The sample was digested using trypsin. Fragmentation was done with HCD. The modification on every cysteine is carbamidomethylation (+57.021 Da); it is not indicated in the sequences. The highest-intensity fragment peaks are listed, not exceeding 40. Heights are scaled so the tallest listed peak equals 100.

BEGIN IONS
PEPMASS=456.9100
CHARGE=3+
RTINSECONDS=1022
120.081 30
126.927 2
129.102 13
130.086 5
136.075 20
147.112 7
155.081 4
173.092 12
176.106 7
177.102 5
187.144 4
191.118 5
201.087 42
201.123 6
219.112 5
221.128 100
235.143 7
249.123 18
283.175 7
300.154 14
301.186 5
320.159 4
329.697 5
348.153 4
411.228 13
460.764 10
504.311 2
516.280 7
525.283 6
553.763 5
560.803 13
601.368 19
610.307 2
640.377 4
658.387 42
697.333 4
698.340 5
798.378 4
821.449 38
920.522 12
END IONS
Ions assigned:
147.112  y1
504.311  y5
601.368  y6
301.186  y6 2+
658.387  y7
329.697  y7 2+
821.449  y8
411.228  y8 2+
920.522  y9
460.764  y9 2+
525.283  y10 2+
560.803  y11 2+
249.123  b2
320.159  b3
129.102  y1-H2O
130.086  y1-NH3
640.377  y7-H2O
516.280  y10-H2O 2+
221.128  a2
155.081  GP internal
173.092  AT internal
191.118  FA-CO internal
201.087  AE internal
219.112  FA internal
283.175  PGK internal
300.154  AEV internal
348.153  FAE internal
120.081  imm(F)
136.075  imm(Y)
ID: TFAEVYGPGKATK
ID confidence: 0.99
Modified residues: none
Elemental formula: C63H97N15O19
Intensity explained: 90%
Bonds covered: 8 of 12
Order not shown by the fragments: T1-F2, G9-T12